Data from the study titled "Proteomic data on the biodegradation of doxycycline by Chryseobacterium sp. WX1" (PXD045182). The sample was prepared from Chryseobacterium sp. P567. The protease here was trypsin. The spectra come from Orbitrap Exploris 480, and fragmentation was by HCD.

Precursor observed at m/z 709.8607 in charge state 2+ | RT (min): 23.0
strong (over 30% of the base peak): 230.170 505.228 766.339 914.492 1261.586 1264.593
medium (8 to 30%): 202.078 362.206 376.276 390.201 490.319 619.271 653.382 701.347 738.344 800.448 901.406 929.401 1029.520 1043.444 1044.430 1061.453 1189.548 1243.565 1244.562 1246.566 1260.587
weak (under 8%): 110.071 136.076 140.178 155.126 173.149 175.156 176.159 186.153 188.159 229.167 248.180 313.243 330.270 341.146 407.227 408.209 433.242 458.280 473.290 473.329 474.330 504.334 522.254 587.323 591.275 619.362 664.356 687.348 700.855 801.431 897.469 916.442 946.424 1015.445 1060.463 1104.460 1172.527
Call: (tmt)-C(cam)DNFYNK(tmt), 0.99
Mods: a TMT 6/10/11-plex tag on the N-terminus, carbamidomethylation on C1 and a TMT 6/10/11-plex tag on K7 | Formula: C57[13C]8H97N13[15N]2O18S | Calculated monoisotopic mass: 1417.7066 Da | Error: +0.2 ppm | Bond coverage: 6 of 6 | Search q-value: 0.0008
Fragment ions: Y immonium (136.08); whole tag (230.17); a1 (362.21); y1 (376.28); b1 (390.20); y2-NH3 (473.29); y2 (490.32); b2 (505.23); a3 (591.28); b3 (619.27); y3 (653.38); parent-H2O++ (700.86); parent-NH3++ (701.35); a4 (738.34); b4 (766.34); y4 (800.45); y5-NH3 (897.47); a5 (901.41); y5 (914.49); b5 (929.40); a6 (1015.45); y6 (1029.52); b6 (1043.44)